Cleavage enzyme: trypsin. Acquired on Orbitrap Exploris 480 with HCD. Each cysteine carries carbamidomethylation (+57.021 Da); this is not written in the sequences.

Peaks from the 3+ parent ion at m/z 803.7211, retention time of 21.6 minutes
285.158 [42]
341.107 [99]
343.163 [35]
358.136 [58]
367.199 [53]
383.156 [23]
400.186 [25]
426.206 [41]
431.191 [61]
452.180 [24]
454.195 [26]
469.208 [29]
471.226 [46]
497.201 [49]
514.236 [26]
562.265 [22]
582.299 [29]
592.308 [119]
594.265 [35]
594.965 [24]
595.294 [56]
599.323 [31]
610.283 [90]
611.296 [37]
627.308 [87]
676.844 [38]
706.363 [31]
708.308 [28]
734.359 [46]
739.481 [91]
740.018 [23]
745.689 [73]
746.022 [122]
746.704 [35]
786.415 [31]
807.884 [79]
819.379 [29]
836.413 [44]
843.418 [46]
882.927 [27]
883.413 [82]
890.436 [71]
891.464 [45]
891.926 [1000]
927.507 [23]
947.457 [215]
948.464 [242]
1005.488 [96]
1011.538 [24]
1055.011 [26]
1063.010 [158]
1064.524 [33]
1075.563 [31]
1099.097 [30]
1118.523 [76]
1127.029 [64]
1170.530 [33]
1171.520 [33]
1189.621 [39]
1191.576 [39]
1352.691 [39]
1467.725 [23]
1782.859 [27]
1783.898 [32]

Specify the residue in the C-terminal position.
K = lysine.

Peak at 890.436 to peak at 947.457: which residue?
Gap: 57.021 | Match: glycine (G) | Residue mass: 57.021

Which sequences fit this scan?
1. GVQDNLPAFDYNKGPSNPQGYK: 99%

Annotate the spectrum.
285.16 = b3; 343.16 = internal VQD; 358.14 = internal QDN; 367.20 = y3; 383.16 = b4-NH3; 400.19 = b4; 431.19 = internal PAFD; 497.20 = b5-NH3; 514.24 = b5; 592.31 = y5; 595.29 = y11^2; 610.28 = b6-NH3; 627.31 = b6; 676.84 = y12^2; 706.36 = y6; 734.36 = y13^2; 807.88 = y14^2; 882.93 = y16-H2O^2; 883.41 = y16-NH3^2; 890.44 = y8; 891.93 = y16^2; 947.46 = y9; 948.46 = y17^2; 1005.49 = y18^2; 1063.01 = y19^2; 1075.56 = y10; 1118.52 = y20-NH3^2; 1127.03 = y20^2; 1782.86 = y16

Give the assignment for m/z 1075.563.
The ion y10 accounts for m/z 1075.563: the last 10 residues (KGPSNPQGYK), charge 1+.

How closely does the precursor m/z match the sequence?
Computed m/z 803.7205, giving +0.7 ppm error.

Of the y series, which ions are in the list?
y3, y5, y6, y8, y9, y10, y11, y12, y13, y14, y16, y17, y18, y19 and y20.

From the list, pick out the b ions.
b3, b4, b5 and b6.